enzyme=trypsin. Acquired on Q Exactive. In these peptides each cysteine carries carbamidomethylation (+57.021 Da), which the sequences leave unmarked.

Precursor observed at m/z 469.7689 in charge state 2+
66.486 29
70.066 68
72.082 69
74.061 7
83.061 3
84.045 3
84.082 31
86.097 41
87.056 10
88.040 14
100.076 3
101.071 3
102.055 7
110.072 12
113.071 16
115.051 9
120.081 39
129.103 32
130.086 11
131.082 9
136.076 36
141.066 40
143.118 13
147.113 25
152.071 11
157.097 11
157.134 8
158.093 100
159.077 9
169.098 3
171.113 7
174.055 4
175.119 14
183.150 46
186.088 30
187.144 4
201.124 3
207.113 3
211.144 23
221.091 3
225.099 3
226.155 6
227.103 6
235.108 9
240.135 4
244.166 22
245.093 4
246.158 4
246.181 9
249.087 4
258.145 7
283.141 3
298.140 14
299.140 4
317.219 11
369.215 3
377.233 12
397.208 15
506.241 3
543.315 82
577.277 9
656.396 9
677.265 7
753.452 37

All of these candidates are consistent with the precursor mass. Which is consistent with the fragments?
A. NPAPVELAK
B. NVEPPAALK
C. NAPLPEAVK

NAPLPEAVK, candidate C.

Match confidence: very high
Matched peaks:
70.066  immonium P
72.082  immonium V
84.045  immonium E-H2O
84.082  immonium K-NH3
86.097  immonium L/I
87.056  a1+
102.055  immonium E
129.103  y1-H2O+
130.086  y1-NH3+
143.118  internal AV-CO
147.113  y1+
158.093  a2+
169.098  internal AP
171.113  internal AV
183.150  internal PL-CO
186.088  b2+
211.144  internal PL
227.103  internal PE
246.181  y2+
283.141  b3+
298.140  internal PEA
317.219  y3+
377.233  y7++
397.208  internal PEAV
543.315  y5+
656.396  y6+
753.452  y7+